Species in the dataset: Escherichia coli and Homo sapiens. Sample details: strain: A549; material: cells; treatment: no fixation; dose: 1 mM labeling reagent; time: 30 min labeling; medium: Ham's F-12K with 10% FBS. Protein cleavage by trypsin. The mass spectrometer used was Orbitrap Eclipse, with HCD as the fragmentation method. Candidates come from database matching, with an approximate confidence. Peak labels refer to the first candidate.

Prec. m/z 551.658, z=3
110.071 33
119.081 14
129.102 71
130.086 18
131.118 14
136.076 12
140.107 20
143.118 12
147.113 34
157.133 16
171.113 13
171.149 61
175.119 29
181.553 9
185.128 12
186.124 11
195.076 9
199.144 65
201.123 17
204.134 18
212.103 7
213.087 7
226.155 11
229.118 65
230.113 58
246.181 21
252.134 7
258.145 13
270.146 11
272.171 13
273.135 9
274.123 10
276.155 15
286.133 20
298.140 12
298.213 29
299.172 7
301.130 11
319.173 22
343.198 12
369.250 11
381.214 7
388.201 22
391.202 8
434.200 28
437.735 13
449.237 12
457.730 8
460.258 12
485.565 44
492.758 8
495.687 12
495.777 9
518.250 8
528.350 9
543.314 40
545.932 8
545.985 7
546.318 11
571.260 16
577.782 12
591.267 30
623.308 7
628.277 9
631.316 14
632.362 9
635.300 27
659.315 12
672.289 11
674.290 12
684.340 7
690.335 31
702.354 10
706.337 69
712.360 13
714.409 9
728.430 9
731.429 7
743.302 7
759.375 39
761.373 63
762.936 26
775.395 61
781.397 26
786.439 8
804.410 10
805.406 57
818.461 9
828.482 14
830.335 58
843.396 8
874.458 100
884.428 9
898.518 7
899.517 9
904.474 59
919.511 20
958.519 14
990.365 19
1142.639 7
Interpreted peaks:
  147.113 y1 +K
  246.181 y2 +V
  543.314 y5 +PAE
  728.430 y7 +GK
  958.519 y9 +TE
  1142.639 y10 +K[+56.0262]
  714.409 y13 2+ +TAI
  762.936 y14 2+ +P
  226.155 b2 +KP
  129.102 y1-H2O
  130.086 y1-NH3
  381.214 b4-NH3
  545.985 prec-NH3 3+
  546.318 prec-NH3 3+ isotope
Proposed peptide: KPTAIK[+56.0262]TEGKPAEVK, probability 0.35
Observed mass: 1651.952 Da